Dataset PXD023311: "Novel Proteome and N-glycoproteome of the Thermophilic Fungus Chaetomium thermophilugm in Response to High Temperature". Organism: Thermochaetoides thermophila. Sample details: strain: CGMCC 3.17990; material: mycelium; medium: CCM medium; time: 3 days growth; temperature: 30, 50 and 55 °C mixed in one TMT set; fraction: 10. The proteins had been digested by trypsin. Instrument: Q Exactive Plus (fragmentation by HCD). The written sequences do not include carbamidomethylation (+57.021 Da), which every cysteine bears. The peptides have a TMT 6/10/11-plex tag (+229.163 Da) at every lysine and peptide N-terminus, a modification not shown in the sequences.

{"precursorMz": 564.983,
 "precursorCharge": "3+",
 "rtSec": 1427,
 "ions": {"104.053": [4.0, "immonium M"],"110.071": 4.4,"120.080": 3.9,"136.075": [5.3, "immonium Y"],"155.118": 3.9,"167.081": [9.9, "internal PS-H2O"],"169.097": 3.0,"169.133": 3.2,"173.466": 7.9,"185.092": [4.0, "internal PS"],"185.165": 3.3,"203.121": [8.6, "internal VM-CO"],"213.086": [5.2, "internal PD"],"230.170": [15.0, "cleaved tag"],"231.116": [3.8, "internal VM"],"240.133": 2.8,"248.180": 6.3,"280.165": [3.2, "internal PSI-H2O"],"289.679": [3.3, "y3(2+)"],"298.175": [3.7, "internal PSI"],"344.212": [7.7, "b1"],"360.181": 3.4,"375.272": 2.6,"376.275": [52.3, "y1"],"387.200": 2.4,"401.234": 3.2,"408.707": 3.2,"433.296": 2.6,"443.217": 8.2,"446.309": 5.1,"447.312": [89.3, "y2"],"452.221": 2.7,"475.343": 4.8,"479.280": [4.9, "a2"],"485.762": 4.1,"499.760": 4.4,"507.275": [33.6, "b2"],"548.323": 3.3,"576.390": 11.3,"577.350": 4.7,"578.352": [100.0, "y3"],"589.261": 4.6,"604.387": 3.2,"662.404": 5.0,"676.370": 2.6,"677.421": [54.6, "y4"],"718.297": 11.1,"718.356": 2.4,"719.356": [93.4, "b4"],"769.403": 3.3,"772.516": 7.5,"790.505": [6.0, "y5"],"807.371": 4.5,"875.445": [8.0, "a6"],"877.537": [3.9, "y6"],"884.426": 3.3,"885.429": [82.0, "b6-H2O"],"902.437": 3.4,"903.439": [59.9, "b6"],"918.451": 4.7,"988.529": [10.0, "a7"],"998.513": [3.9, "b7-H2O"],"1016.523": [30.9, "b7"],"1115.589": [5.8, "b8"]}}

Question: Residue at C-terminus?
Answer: Lysine, written K.

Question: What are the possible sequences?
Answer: NYPDPSIVMAK, probability 99%

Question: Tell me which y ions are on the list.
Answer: y1, y2, y3, y4, y5 and y6.

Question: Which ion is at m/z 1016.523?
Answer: The ion b7 gives the peak at m/z 1016.523; it corresponds to the first 7 residues (NYPDPSI), charge 1+.